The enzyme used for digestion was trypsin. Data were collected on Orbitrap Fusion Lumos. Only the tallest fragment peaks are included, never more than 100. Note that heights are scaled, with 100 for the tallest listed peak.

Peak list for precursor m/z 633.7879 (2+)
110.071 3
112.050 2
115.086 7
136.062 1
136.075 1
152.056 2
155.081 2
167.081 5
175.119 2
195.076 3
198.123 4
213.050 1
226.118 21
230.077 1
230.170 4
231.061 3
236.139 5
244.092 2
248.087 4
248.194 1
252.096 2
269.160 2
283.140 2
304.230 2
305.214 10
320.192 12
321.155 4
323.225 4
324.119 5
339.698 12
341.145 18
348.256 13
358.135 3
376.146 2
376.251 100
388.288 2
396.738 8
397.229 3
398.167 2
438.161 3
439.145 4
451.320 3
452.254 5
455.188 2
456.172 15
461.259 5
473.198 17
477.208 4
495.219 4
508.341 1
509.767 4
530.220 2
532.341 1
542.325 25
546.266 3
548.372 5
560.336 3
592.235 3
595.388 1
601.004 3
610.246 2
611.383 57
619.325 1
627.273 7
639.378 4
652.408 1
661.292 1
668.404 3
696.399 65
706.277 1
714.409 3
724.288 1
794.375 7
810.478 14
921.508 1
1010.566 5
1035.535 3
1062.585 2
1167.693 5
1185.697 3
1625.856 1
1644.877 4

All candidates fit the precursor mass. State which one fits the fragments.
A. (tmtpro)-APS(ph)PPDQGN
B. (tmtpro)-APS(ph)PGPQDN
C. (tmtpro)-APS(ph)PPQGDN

Option: B; peptide: (tmtpro)-APS(ph)PGPQDN. b and y ions matched to peaks: 3 for A, 7 for B and 4 for C.

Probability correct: 0.99
Interpreted peaks:
376.251  b1
696.399  b5-98
542.325  b3-98
226.118  int. PQ
341.145  int. PQD
473.198  y4
456.172  y4-17
348.256  a1
305.214  cleaved tag
794.375  b5
627.273  y6
495.219  int. PGPQD
248.087  y2
198.123  int. PQ-28
639.378  b4-98
231.061  y2-17
358.135  y3-18
398.167  int. GPQD
455.188  y4-18
530.220  y5
244.092  int. QD
376.146  y3
610.246  y6-17
283.140  int. GPQ
155.081  int. PG
230.077  y2-18
921.508  b7-98